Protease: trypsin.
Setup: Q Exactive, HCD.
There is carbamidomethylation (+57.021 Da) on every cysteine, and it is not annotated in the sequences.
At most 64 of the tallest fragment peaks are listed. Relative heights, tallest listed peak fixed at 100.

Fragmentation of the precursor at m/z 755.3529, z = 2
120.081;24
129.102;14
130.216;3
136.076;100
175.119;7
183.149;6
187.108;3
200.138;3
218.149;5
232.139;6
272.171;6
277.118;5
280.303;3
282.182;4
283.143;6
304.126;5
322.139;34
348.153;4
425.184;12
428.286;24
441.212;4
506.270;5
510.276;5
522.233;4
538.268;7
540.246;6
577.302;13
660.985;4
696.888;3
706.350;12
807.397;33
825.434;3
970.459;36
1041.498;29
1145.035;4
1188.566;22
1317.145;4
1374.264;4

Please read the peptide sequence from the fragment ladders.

Precursor: m/z 755.3529; charge: 2+; neutral mass: 1508.691 Da.

The y ions, taken from the C-terminus, build up from water plus a proton (19.018):
y1 175.119: +156.101 = R
y2 272.171: +97.052 = P
y4 506.270: +234.099 = possibly A + Y, or F + S, or H + P
y5 577.302: +71.032 = A
y6 706.350: +129.048 = E
y7 807.397: +101.047 = T
y8 970.459: +163.062 = Y
y9 1041.498: +71.039 = A
y10 1188.566: +147.068 = F
From the end of the y ladder to the whole peptide (MH+): 321.13 = unidentified residues

The b series is read from the N-terminus and starts from a proton (1.007):
b? 322.139: +321.132 = unidentified residues
b? 540.246: +218.107 = possibly A + F

Reading, N- to C-terminus: [321.132 Da]FAYTEA[234.099 Da]PR (unresolved stretches are given as masses).

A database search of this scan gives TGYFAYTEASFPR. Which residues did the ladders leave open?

Gap 321.132 -> TGY (321.132)
Gap 234.099 -> SF (234.100)
The whole peptide comes to 1508.694 Da, against 1508.691 measured.

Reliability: very high
Peak labels:
ion	m/z
imm F	120.081
imm Y	136.076
y1	175.119
y2	272.171
b3-H2O	304.126
b3	322.139
y4	506.270
b5-H2O	522.233
b5	540.246
y5	577.302
y6	706.350
y7	807.397
y8	970.459
y9	1041.498
y10	1188.566